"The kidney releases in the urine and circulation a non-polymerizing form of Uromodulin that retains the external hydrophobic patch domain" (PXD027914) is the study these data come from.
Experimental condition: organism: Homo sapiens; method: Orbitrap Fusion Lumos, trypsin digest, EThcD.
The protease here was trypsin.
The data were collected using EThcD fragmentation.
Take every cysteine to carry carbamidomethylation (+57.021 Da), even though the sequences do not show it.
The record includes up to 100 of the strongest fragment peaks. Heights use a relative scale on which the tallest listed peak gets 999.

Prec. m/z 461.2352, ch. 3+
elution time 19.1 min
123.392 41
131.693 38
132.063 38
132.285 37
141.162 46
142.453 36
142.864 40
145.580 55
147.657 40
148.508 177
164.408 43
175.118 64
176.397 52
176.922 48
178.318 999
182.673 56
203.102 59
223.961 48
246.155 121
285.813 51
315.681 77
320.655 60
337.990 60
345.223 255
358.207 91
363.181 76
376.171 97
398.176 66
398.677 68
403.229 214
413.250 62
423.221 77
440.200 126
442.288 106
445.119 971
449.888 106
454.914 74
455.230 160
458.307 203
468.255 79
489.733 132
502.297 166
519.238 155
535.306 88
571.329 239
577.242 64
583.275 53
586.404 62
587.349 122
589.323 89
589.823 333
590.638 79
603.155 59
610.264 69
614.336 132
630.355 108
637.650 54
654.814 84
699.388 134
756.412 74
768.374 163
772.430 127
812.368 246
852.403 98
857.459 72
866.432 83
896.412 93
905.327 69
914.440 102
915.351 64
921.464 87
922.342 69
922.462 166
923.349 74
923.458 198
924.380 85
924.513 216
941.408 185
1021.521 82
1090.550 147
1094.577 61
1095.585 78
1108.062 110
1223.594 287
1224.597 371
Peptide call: KGCYTGQEIVAR, probability 99%
PTMs: only the fixed ones; Elemental formula: C58H96N18O19S; Precursor mass error: +1.3 ppm; Share of listed intensity explained: 32%; Bond coverage: 9 of 11; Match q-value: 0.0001; Observed mass: 1380.684 Da
Annotation: 175.118 = y1 | 246.155 = y2 | 345.223 = y3 | 358.207 = y6^2+ | 363.181 = c3 | 398.176 = b7^2+ | 398.677 = b7^2+ M+1 | 442.288 = z4 | 455.230 = prec-H2O^3+ | 458.307 = y4 | 519.238 = b9^2+ | 571.329 = z5 | 587.349 = y5 | 610.264 = b5 | 699.388 = z6 | 756.412 = z7 | 772.430 = y7 | 812.368 = c7 | 857.459 = z8 | 924.380 = b8 | 941.408 = c8 | 1021.521 = z9+H | 1223.594 = c11-H | 1224.597 = c11